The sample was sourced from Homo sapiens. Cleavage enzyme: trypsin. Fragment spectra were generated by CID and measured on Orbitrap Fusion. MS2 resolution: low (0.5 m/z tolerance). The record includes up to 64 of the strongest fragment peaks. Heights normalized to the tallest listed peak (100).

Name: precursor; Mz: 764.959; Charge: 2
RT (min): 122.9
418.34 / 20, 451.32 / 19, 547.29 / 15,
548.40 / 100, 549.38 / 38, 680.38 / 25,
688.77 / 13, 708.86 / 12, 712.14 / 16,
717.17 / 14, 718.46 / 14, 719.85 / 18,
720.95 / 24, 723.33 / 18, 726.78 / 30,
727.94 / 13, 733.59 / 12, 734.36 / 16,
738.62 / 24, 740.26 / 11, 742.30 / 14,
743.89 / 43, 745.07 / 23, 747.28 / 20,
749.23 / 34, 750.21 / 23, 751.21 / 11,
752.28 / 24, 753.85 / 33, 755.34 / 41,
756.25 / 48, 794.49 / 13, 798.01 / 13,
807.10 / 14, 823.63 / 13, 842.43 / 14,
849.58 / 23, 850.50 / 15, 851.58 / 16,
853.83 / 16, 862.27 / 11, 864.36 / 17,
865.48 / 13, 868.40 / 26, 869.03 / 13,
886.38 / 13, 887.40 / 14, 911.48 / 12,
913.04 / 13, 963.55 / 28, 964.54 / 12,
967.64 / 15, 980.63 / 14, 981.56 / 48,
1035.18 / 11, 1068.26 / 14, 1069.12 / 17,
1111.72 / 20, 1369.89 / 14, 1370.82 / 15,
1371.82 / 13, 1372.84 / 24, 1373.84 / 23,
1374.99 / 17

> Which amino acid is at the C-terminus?
Lysine, written K.

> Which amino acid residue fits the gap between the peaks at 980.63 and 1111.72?
gap=131.09; residue=methionine (M); residue mass=131.04

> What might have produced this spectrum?
[TMTpro]-LMMSTLPK[TMTpro], 0.99

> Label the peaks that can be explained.
418.34 [b1], 451.32 [y1], 548.40 [y2], 680.38 [b3], 756.25 [prec-18(2+)], 849.58 [y5], 868.40 [b5], 963.55 [b6-18 or y6-17], 980.63 [y6], 981.56 [b6], 1111.72 [y7]

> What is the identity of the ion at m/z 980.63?
The peak at m/z 980.63 belongs to y6, i.e. the last 6 residues (MSTLPK), charge 1+.